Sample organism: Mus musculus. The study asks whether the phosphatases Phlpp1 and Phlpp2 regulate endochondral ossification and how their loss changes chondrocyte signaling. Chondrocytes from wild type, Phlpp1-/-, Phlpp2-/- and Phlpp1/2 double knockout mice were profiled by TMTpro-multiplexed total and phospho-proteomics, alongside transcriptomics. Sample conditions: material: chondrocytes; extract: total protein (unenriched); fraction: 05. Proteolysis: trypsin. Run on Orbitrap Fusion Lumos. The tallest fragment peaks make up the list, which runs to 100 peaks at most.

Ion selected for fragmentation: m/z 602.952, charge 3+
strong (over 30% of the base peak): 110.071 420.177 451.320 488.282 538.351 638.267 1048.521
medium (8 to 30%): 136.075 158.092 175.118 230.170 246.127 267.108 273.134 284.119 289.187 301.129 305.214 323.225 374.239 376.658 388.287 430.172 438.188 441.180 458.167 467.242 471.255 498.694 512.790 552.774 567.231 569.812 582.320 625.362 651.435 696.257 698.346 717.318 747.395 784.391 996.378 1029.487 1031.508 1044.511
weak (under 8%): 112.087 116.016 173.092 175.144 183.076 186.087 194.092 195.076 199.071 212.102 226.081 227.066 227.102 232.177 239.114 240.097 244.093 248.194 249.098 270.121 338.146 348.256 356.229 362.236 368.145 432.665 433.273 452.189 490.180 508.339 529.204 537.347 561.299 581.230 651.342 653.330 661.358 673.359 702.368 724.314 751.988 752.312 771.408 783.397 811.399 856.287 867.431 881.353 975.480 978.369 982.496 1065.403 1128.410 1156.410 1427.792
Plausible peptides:
1) HYHEANEDC(+57.02)ISK(+304.21) (confidence 99%)
PTMs: carbamidomethylation on C9 and a TMTpro tag on K12
Elemental formula: C70[13C]7H116N20[15N]2O26S
Explained intensity: 48%
Cleavages seen: 10 of 11
Neutral mass: 1805.834 Da
Order not fixed by the main ion series: H1-Y2
Fragment matches: 110.07 (Imm-H); 136.08 (Imm-Y); 158.09 (int AN-CO); 186.09 (int AN); 226.08 (int NE-H2O); 239.11 (int HE-CO); 244.09 (int NE); 249.10 (int HE-H2O); 267.11 (int HE); 273.13 (a2); 284.12 (b4 2+); 301.13 (b2); 305.21 (cleaved tag); 338.15 (int HEA); 368.15 (b6-NH3 2+); 376.66 (b6 2+); 420.18 (b3-H2O); 430.17 (int YHE); 432.67 (b7-NH3 2+); 438.19 (b3); 441.18 (b7 2+); 451.32 (y1); 452.19 (int HEAN); 490.18 (b8-NH3 2+); 498.69 (b8 2+); 538.35 (y2); 567.23 (b4); 638.27 (b5); 651.44 (y3); 724.31 (a6); 752.31 (b6); 881.35 (b7); 978.37 (b8-H2O); 996.38 (b8); 1128.41 (a9); 1156.41 (b9)